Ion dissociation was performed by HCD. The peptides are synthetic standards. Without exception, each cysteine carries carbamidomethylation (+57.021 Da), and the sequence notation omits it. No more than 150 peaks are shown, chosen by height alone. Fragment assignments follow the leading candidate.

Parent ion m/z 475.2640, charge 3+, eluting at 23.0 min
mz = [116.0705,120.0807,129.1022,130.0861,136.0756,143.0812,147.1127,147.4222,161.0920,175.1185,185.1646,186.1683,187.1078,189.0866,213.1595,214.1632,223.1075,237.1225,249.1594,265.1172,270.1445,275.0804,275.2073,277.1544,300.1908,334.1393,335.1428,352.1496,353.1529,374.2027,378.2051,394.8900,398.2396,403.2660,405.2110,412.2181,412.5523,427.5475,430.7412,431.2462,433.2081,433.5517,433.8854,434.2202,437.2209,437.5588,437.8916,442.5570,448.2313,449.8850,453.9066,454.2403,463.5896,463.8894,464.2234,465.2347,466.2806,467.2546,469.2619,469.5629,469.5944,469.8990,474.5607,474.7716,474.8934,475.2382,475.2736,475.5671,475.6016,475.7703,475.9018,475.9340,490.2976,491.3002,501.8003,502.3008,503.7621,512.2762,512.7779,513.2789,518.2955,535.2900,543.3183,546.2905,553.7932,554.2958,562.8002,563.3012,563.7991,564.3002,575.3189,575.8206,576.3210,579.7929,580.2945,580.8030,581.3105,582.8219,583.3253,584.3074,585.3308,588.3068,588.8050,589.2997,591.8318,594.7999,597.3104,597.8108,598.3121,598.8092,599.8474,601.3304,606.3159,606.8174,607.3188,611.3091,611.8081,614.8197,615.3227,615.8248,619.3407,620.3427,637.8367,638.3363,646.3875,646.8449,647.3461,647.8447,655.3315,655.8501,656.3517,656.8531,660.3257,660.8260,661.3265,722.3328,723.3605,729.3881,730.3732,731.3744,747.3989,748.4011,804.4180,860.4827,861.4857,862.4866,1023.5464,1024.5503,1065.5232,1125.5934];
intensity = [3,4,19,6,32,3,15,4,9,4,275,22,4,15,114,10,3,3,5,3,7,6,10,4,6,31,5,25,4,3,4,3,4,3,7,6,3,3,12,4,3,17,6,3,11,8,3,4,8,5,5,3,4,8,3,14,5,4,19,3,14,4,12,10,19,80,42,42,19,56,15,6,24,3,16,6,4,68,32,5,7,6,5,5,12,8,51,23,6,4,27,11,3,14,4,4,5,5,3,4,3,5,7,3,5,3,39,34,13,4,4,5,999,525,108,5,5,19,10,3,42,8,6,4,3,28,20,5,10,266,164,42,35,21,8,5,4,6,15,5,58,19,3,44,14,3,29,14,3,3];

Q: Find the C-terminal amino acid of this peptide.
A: K (lysine).

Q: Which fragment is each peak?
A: 147.1127 y1, 275.2073 y2, 403.2660 y3, 490.2976 y4, 619.3407 y5, 747.3989 y6, 374.2027 y6²⁺, 860.4827 y7, 430.7412 y7²⁺, 1023.5464 y8, 512.2762 y8²⁺, 562.8002 y9²⁺, 606.3159 y10²⁺, 655.8501 y11²⁺, 213.1595 b2, 300.1908 b3, 129.1022 y1-H2O, 130.0861 y1-NH3, 601.3304 y5-H2O, 729.3881 y6-H2O, 730.3732 y6-NH3, 503.7621 y8-NH3²⁺, 553.7932 y9-H2O²⁺, 597.3104 y10-H2O²⁺, 646.8449 y11-H2O²⁺, 546.2905 b5-H2O, 185.1646 a2, 469.2619 precursor-H2O³⁺, 161.0920 internal ST-CO, 187.1078 internal VS, 189.0866 internal ST, 237.1225 internal TY-CO, 249.1594 internal YL-CO, 265.1172 internal TY, 277.1544 internal YL, 334.1393 internal STY-H2O, 352.1496 internal STY, 378.2051 internal TYL, 405.2110 internal YLQ, 465.2347 internal STYL, 136.0756 Imm-Y, 186.1683 a2 isotope, 214.1632 b2 isotope, 335.1428 internal STY-H2O isotope, 353.1529 internal STY isotope, 431.2462 y7²⁺ isotope, 469.5944 precursor-H2O³⁺ isotope, 491.3002 y4 isotope, 512.7779 y8²⁺ isotope, 513.2789 y8²⁺ 2nd isotope, 554.2958 y9-H2O²⁺ isotope, 563.3012 y9²⁺ isotope, 563.7991 y9²⁺ 2nd isotope, 564.3002 y9²⁺ 3rd isotope, 597.8108 y10-H2O²⁺ isotope, 598.3121 y10-H2O²⁺ 2nd isotope, 598.8092 y10-H2O²⁺ 3rd isotope, 606.8174 y10²⁺ isotope, 607.3188 y10²⁺ 2nd isotope, 620.3427 y5 isotope, 647.3461 y11-H2O²⁺ isotope, 647.8447 y11-H2O²⁺ 2nd isotope, 656.3517 y11²⁺ isotope, 656.8531 y11²⁺ 2nd isotope, 731.3744 y6-NH3 isotope, 748.4011 y6 isotope, 861.4857 y7 isotope, 862.4866 y7 2nd isotope, 1024.5503 y8 isotope

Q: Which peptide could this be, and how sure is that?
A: IVSTYLQESQKK
Confidence in the match: 99%

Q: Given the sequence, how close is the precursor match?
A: By calculation the m/z is 475.2646, which means an error of -1.2 ppm.

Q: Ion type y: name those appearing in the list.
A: y1, y2, y3, y4, y5, y6, y7, y8, y9, y10 and y11.

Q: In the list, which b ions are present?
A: b2 and b3.